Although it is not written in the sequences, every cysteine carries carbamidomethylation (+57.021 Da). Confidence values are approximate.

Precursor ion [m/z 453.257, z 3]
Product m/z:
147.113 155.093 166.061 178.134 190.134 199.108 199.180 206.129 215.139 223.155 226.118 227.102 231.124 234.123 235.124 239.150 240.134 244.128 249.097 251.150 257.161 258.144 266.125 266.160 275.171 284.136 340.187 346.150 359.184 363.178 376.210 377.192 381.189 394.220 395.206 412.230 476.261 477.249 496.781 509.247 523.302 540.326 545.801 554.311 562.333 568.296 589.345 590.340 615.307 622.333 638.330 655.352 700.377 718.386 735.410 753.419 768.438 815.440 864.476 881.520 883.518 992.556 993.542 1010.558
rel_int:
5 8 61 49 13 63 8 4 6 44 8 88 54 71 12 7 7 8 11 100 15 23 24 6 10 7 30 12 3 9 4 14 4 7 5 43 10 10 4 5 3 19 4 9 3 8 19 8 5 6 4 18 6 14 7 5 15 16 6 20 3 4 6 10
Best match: LHPELLDKHQK - confident, 99%
Modifications: none
Bond coverage: 9 of 10
Source protein: Fructose-bisphosphate aldolase (MMYC01_201349, G0Z837)
Protein positions: 238-248
Neutral mass: 1356.749 Da
Peak annotations: 147.113 y1, 223.155 a2, 251.150 b2, 257.161 y2-H2O, 258.144 y2-NH3, 275.171 y2, 340.187 internal PEL, 376.210 y6-NH3^2, 381.189 internal DKH, 394.220 y3-H2O, 395.206 y3-NH3, 412.230 y3, 477.249 b4, 496.781 y8-H2O^2, 509.247 internal DKHQ, 523.302 y4-NH3, 540.326 y4, 545.801 y9-NH3^2, 554.311 y9^2, 568.296 internal PELLD, 638.330 y5-NH3, 655.352 y5, 768.438 y6, 881.520 y7, 992.556 y8-H2O, 993.542 y8-NH3, 1010.558 y8

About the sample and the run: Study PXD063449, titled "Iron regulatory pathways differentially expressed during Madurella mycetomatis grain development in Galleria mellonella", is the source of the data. Species: Madurella mycetomatis. The digest was prepared with trypsin. Note that the data were acquired on Q Exactive with HCD fragmentation.